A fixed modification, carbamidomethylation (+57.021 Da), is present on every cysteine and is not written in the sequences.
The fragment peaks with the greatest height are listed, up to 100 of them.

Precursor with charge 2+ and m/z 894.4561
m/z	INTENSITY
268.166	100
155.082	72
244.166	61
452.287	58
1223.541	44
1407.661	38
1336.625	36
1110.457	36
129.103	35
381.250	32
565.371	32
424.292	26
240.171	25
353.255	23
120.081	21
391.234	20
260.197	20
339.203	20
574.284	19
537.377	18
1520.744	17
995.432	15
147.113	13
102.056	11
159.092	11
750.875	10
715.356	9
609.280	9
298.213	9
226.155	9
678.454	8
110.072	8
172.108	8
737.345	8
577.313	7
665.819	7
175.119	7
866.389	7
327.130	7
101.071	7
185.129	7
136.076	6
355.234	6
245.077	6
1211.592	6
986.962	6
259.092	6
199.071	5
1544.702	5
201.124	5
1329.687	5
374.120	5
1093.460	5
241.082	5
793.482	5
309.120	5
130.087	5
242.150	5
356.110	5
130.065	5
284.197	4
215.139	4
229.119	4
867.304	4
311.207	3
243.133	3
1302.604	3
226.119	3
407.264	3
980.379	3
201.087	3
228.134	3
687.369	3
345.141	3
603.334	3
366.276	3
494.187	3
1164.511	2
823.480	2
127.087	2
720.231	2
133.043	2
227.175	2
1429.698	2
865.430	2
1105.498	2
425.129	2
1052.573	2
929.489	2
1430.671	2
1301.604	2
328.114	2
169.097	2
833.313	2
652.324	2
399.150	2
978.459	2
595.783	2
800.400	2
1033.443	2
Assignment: PGLLALLDEECWFPK
Match probability: 50%
Could also be: PGILALLDEECWFPK - 50%
Leucine and isoleucine cannot be told apart here.
Peak assignments under the best match:
102.056,E immonium
120.081,F immonium
127.087,a2
129.103,y1-H2O
130.087,y1-NH3
133.043,C(cam) immonium
147.113,y1
155.082,b2
159.092,W immonium
185.129,int(LA)
201.124,int(LD-CO)
226.155,y2-H2O
227.175,int(LL)
229.119,int(LD)
240.171,a3
241.082,int(EE-H2O)
244.166,y2
245.077,int(DE)
259.092,int(EE)
268.166,b3
284.197,int(GLL)
298.213,int(LLA)
353.255,a4
355.234,int(GLLA)
356.110,int(DEE-H2O)
374.120,int(DEE)
381.250,b4
391.234,y3
424.292,a5
452.287,b5
494.187,int(CWF)
537.377,a6
565.371,b6
577.313,y4
678.454,b7
737.345,y5
793.482,b8
866.389,y6
995.432,y7
1110.457,y8
1211.592,b11
1223.541,y9
1336.625,y10
1407.661,y11
1520.744,y12

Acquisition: The material is from Homo sapiens. Sample details: material: kidney tissue; method: LC-MS/MS, Q Exactive HF. The experiment used HCD for fragmentation.